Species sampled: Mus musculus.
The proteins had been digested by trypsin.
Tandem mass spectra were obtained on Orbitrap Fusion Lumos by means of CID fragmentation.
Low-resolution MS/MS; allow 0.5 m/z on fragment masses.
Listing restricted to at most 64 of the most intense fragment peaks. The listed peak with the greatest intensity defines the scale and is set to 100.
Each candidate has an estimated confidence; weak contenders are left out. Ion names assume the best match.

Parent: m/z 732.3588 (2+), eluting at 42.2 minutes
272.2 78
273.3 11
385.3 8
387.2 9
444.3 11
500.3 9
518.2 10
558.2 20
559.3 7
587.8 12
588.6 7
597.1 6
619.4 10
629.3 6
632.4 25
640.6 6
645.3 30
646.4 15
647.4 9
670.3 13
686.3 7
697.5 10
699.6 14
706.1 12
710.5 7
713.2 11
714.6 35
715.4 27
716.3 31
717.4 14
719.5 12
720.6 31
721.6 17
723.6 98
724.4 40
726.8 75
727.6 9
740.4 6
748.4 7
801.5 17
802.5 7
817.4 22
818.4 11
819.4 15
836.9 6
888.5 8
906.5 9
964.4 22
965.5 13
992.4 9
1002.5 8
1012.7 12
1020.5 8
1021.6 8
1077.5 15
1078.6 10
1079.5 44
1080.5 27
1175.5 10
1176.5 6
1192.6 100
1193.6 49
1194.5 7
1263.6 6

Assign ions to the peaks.
387.2 (y3); 444.3 (y4); 558.2 (y5); 645.3 (y6); 716.3 (y7); 817.4 (y8); 964.4 (y9); 1079.5 (y10); 1192.6 (y11); 1263.6 (y12); 632.4 (y12^2); 385.3 (b4); 500.3 (b5); 748.4 (b7); 819.4 (b8); 906.5 (b9); 1020.5 (b10); 1077.5 (b11); 629.3 (b6-H2O); 801.5 (b8-H2O); 888.5 (b9-H2O); 1002.5 (b10-H2O); 619.4 (a6); 272.2 (y2 or b3); 1175.5 (b12-NH3 or y11-NH3); 723.6 (parent-H2O^2); 559.3 (y5 13C); 646.4 (y6 13C); 717.4 (y7 13C); 802.5 (b8-H2O 13C); 818.4 (y8 13C); 965.5 (y9 13C); 1078.6 (b11 13C); 1080.5 (y10 13C); 1193.6 (y11 13C)

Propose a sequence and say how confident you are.
TVAIDFTASNGDPR
Chance of being right: 99%

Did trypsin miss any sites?
Count: 0.